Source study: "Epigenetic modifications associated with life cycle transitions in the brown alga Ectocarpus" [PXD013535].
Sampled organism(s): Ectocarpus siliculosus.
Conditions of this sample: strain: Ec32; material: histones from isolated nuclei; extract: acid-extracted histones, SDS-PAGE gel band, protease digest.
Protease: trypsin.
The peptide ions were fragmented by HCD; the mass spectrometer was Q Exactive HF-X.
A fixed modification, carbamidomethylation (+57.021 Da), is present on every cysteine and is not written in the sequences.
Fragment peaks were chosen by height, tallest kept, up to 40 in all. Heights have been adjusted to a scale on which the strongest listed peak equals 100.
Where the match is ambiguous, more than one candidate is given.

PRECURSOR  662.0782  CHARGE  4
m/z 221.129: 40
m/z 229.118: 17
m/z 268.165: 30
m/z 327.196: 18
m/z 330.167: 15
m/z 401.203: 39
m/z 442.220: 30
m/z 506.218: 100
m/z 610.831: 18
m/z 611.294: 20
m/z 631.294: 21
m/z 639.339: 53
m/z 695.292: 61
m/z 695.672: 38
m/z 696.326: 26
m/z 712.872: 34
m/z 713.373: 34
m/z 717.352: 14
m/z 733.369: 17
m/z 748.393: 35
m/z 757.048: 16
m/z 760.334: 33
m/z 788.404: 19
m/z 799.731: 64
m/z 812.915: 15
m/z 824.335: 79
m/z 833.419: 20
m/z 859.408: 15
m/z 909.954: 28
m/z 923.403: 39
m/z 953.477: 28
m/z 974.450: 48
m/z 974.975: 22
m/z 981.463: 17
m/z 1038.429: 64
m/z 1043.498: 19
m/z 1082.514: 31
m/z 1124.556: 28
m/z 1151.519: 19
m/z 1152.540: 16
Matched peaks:
327.196: y6++
610.831: y13++
639.339: y14++ +G
712.872: y15++ +F
748.393: y16++ +A
812.915: y17++ +E
909.954: y19++ +GH
695.672: y21+++ +HE
733.369: y22+++ +L
757.048: y23+++ +A
799.731: y25+++ +GA
833.419: y26+++ +T
221.129: a2
713.373: y15++ 13C
Peptide: FTGAALHEGHEAFGGAGGPVEGPARPR (0.90)
Molecular formula: C116H173N37O35
Monoisotopic mass: 2644.2895 Da
Backbone bonds with an ion: 12 of 26
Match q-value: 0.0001
Protein match: Uncharacterized protein (Esi_0013_0207, D8LEF2)
Neutral mass: 2644.284 Da
Order not fixed by the main ion series: G3-A4, H7-E8, G9-H10, G15-E21, G22-R27